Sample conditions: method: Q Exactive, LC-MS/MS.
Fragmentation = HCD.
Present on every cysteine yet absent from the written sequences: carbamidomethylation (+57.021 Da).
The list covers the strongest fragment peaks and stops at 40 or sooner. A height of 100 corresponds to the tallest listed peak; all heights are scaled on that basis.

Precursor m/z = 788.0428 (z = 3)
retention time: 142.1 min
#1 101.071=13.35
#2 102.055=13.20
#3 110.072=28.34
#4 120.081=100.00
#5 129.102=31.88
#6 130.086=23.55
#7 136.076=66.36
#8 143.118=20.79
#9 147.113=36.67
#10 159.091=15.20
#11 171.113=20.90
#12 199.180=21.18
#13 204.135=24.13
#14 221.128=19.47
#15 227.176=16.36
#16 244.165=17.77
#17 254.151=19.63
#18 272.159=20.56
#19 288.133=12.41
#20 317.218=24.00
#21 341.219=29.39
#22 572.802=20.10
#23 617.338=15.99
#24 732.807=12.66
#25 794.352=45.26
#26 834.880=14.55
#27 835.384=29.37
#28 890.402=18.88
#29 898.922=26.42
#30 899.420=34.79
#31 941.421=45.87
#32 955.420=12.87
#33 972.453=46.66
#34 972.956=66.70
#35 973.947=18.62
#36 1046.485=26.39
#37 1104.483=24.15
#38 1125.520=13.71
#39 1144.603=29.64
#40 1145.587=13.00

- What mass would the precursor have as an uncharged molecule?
  Neutral mass = 3 × (m/z − 1.00728) = 2361.107 Da.

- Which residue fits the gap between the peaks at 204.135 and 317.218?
  Taking the difference yields 113.083, in agreement with leucine or isoleucine (L/I), residue mass 113.084.

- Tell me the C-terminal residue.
  Lysine, written K.

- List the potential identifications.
  1. LGTFFQEEEMYRVDHYLGK (very strong, 99%)

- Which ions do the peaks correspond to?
  - immonium F, 120.081
- y15(2+) iso1, 972.956
- immonium Y, 136.076
- y15(2+), 972.453
- y1, 147.113
- y14(2+) iso1, 899.420
- y1-H2O, 129.102
- immonium H, 110.072
- y14(2+), 898.922
- y2, 204.135
- y3, 317.218
- y1-NH3, 130.086
- b2, 171.113
- a2, 143.118
- b3, 272.159
- b3-H2O, 254.151
- y14-NH3(2+), 890.402
- a3, 244.165
- y5, 617.338
- y13(2+), 834.880
- immonium Q, 101.071
- immonium E, 102.055

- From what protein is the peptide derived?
  GDH/6PGL endoplasmic bifunctional protein (H6PD, O95479), residues 190 to 208.

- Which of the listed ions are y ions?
  y1, y2, y3, y5, y13, y14 and y15.

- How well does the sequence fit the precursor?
  By calculation the m/z is 788.0439, which means an error of -1.4 ppm.

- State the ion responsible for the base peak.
  The ion immonium F gives the peak at m/z 120.081; it corresponds to the immonium ion of phenylalanine.